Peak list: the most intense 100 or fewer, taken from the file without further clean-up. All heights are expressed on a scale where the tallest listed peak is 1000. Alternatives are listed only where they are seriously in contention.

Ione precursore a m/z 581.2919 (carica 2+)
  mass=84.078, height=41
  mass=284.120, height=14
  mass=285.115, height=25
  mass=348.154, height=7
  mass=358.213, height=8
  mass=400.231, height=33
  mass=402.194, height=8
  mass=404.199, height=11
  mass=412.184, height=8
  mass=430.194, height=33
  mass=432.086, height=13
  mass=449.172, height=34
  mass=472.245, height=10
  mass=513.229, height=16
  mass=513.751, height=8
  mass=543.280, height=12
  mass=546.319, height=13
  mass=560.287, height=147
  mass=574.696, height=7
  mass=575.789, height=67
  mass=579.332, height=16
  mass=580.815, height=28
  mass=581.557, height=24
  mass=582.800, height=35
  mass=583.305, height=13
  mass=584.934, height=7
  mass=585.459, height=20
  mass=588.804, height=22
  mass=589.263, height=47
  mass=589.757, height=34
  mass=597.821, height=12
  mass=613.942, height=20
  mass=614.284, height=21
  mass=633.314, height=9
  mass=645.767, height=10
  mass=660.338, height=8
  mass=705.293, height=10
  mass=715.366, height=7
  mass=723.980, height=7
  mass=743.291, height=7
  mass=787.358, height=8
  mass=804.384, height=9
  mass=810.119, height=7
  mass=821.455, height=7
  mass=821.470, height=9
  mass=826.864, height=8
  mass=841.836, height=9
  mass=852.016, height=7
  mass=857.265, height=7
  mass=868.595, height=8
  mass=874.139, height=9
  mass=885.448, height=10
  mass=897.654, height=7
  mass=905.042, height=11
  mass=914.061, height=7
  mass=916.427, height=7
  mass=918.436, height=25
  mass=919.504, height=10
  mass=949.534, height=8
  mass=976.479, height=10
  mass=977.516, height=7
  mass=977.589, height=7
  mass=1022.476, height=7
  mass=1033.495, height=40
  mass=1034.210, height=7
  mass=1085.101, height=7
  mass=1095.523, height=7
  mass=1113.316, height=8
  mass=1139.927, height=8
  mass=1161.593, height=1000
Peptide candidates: {"KGDELFNNPK": "90%"}
Modifications: none; Theoretical neutral mass: 1160.5826 Da; Mass error: -11.5 ppm; Matched intensity: 55%; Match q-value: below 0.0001; Protein match: Aldo/keto reductase (CPM_1062, A0A1N5UPF3); Species: Cuniculiplasma divulgatum; Precursor neutral mass: 1160.569 Da; Order not shown by the fragments: D3-E4, P9-K10
Fragment assignments: 284.12 [b3-NH3], 358.21 [y3], 412.18 [b4-H2O], 430.19 [b4], 472.25 [y4], 543.28 [b5], 715.37 [y6-NH3], 787.36 [b7-NH3], 804.38 [b7], 918.44 [b8], 976.48 [y8], 1033.50 [y9], 1161.59 [p]

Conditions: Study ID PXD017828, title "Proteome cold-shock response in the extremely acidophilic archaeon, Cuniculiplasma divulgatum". Sample species: Cuniculiplasma divulgatum. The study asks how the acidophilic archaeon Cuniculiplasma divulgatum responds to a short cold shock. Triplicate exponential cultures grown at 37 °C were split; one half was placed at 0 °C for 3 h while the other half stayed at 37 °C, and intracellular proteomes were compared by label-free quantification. Recorded for this sample: strain: S5 (JCM 30642T); material: cells; medium: modified DSMZ medium 88. Cleaved with trypsin.